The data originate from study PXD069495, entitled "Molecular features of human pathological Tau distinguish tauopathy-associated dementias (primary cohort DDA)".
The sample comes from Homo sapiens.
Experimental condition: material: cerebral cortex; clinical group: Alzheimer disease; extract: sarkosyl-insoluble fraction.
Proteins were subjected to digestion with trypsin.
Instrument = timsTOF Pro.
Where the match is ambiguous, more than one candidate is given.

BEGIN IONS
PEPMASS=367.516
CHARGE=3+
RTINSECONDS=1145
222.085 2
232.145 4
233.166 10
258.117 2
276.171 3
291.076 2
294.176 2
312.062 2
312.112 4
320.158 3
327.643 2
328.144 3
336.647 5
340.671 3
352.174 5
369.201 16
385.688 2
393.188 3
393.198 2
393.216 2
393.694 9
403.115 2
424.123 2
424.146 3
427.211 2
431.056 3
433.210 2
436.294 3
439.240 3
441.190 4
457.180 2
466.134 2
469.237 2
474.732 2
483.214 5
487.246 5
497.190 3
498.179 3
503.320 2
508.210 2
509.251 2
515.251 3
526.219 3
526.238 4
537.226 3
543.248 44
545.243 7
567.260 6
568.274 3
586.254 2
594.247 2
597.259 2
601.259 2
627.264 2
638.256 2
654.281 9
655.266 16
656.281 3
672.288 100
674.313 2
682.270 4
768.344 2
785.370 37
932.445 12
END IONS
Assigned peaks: 369.20: y3; 543.25: y4; 672.29: y5; 336.65: y5(2+); 785.37: y6; 393.19: y6(2+); 932.45: y7; 515.25: y8(2+); 352.17: y3-NH3; 526.22: y4-NH3; 654.28: y5-H2O; 655.27: y5-NH3; 327.64: y5-H2O(2+); 768.34: y6-NH3; 312.11: int C[Propionamide]H; 498.18: int EC[Propionamide]HG
Candidates, best first: {"APFIEC[Propionamide]HGR": 0.99}
PTMs: propionamide on C6 | Elemental formula: C48H73N15O13S | Monoisotopic mass: 1099.5233 Da | Share of listed intensity explained: 64% | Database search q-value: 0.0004 | Residues whose order the peaks leave open: H7-R9